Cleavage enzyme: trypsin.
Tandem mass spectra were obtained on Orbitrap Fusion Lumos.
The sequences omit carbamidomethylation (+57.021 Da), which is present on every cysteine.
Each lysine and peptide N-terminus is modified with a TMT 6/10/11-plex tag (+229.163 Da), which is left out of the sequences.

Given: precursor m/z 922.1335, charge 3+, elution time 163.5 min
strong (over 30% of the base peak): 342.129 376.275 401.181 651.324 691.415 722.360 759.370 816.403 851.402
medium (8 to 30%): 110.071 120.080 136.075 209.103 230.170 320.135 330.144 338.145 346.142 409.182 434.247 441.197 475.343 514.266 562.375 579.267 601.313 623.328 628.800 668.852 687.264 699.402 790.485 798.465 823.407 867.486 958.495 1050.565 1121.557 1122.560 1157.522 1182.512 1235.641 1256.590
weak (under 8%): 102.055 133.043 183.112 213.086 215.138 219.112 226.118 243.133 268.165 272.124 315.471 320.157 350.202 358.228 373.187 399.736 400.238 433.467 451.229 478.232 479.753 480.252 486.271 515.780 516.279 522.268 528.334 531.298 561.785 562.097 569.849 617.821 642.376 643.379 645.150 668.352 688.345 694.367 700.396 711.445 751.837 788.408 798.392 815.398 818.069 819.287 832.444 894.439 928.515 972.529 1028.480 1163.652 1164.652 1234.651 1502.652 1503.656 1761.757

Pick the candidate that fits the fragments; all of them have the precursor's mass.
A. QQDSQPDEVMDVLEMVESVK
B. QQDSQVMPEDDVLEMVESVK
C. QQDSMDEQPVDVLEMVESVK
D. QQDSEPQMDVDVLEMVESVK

QQDSQPDEVMDVLEMVESVK, listed as A. Ion types: b and y; matched: 15 for A, 12 for B, 11 for C and 11 for D.

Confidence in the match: 0.99
Fragment matches: E immonium 102.06, tag ion 230.17, internal PDE 342.13, internal VMD 346.14, b1 358.23, y1 376.28, internal PDEV 441.20, y2 475.34, y3 562.38, b3 601.31, internal PDEVMD 687.26, b4 688.35, y4 691.42, a5 788.41, y5 790.49, b5-H2O 798.39, b5 816.40, b7 1028.48, y7 1050.57, b8 1157.52, y8 1163.65, y8 M+1 1164.65, b9 1256.59, b11 1502.65, b11 M+1 1503.66